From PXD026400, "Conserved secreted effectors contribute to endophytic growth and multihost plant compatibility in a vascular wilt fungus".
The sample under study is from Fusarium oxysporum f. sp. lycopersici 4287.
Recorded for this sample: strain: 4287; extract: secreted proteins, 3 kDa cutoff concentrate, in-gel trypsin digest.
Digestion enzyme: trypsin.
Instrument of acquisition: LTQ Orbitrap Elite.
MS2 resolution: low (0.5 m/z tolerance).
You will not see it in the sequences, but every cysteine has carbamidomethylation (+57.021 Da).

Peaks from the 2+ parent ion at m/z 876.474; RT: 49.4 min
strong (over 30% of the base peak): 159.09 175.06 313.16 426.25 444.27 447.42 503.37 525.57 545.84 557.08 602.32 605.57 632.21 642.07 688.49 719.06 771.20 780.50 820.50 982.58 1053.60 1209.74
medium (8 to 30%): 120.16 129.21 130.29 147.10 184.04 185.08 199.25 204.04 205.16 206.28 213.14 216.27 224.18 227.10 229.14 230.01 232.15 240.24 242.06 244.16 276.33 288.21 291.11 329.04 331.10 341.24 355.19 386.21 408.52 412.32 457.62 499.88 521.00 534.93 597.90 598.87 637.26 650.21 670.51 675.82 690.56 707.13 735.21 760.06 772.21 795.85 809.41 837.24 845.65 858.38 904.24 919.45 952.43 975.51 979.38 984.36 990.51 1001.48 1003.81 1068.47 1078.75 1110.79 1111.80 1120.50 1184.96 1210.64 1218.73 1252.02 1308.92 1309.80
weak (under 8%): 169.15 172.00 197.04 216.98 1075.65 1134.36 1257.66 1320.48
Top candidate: SAATIVVGAHQDSINLR
Assignment confidence: 99%
Molecular formula: C74H126N24O25; Bonds covered: 11 of 16; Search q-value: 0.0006; From protein: Peptide hydrolase (FOXG_04565, A0A0J9UP67); Location: 161-177; Organism: Fusarium oxysporum; Stretches of unproven order: S1-A2, V7-G8, Q11-D12, S13-N15
Peak identities: 159.09 [b2]; 175.06 [y1]; 230.01 [b3]; 288.21 [y2]; 313.16 [b4-18]; 331.10 [b4]; 426.25 [b5-18]; 444.27 [b5]; 602.32 [y5]; 605.57 [y11(2+)]; 845.65 [y7]; 982.58 [y8]; 1053.60 [y9]; 1209.74 [y11]; 1210.64 [y11 M+1]